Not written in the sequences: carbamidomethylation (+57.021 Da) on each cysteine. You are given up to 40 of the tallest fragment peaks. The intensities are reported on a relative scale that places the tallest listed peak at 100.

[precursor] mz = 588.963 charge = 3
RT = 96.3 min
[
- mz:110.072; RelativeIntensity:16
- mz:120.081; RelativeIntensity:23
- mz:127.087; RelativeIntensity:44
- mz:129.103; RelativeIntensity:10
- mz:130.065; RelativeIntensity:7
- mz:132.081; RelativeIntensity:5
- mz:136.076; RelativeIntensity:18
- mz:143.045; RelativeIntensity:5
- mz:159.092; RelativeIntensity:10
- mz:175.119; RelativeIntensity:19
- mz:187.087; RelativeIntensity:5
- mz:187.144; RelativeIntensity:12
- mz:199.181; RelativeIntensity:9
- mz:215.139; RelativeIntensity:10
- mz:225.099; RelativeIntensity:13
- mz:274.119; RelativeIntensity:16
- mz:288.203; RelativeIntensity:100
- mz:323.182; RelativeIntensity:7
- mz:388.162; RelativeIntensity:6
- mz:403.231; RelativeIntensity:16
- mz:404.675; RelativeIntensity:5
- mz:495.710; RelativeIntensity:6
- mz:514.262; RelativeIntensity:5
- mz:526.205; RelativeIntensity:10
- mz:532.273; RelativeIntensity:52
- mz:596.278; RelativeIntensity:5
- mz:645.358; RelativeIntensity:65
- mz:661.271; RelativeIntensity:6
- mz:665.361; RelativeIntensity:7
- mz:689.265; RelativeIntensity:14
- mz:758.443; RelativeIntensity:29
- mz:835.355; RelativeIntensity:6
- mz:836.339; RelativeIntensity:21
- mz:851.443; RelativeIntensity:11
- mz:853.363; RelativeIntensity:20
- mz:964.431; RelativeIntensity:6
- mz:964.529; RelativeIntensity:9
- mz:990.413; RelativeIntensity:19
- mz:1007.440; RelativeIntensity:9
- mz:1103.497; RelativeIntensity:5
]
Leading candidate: DWSHYFK[+43.0058]IIEDLR
Confidence: good, 95%
Other contenders: nothing close
Modified residues: carbamylation on K7; Formula: C82H117N21O23; Matched intensity: 73%; Bonds covered: 9 of 12; Protein: Keratin, type I cytoskeletal 18 (KRT18, P05783); Residues whose order the peaks leave open: D1-H4
Assignments:
110.07 → imm. H
120.08 → imm. F
136.08 → imm. Y
159.09 → imm. W
175.12 → y1
225.10 → internal SH
274.12 → a2
288.20 → y2
323.18 → y5 2+
388.16 → internal SHY
403.23 → y3
495.71 → b7-NH3 2+
514.26 → y4-H2O
526.21 → b4
532.27 → y4
645.36 → y5
661.27 → a5
689.27 → b5
758.44 → y6
836.34 → b6
990.41 → b7-NH3
1007.44 → b7
1103.50 → b8-NH3

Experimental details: This one is from Homo sapiens. Experimental condition: material: saliva; clinical group: healthy; fraction: 1. The protease used was trypsin. Fragmentation: HCD.